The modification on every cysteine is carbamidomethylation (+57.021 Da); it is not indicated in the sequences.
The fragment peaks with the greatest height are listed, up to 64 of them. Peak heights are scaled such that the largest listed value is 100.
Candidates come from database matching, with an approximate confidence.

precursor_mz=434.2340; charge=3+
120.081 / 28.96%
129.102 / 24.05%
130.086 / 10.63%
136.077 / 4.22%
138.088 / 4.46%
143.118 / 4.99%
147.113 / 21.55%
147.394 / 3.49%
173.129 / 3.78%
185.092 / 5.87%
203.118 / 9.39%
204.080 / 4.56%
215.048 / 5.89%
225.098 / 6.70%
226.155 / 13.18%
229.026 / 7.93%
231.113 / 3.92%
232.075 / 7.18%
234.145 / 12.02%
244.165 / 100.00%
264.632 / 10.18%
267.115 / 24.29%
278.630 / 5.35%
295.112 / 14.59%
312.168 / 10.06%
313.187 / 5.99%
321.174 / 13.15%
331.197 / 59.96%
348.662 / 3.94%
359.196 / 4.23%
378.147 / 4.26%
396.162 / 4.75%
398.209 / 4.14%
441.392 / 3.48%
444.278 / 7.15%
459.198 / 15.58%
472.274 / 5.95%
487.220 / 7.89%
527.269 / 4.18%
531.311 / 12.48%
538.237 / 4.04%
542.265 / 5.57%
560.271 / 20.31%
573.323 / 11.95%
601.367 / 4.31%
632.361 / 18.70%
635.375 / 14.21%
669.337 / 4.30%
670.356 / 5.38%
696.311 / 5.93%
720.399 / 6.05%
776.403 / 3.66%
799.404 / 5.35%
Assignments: 147.11 y1 +K | 234.15 y2 +S | 331.20 y3 +P | 444.28 y4 +L | 531.31 y5 +S | 632.36 y6 +T | 459.20 b4 | 278.63 b5^2 +P | 669.34 b6 +L | 129.10 y1-H2O | 130.09 y1-NH3 | 313.19 y3-H2O | 538.24 b5-H2O | 120.08 Imm-F
Shortlist:
1. FSHSPLTSLPSK, 99%
PTMs: none | Backbone bonds with an ion: 8 of 11 | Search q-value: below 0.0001 | Source protein: Potassium voltage-gated channel subfamily B member 1 (KCNB1, Q14721) | Position in protein: 604-615 | Organism: Homo sapiens | Measured neutral mass: 1299.680 Da

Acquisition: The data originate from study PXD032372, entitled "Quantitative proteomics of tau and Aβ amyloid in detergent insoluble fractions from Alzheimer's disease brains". Organism of origin: Homo sapiens. Protease: trypsin. Setup: Orbitrap Eclipse, HCD.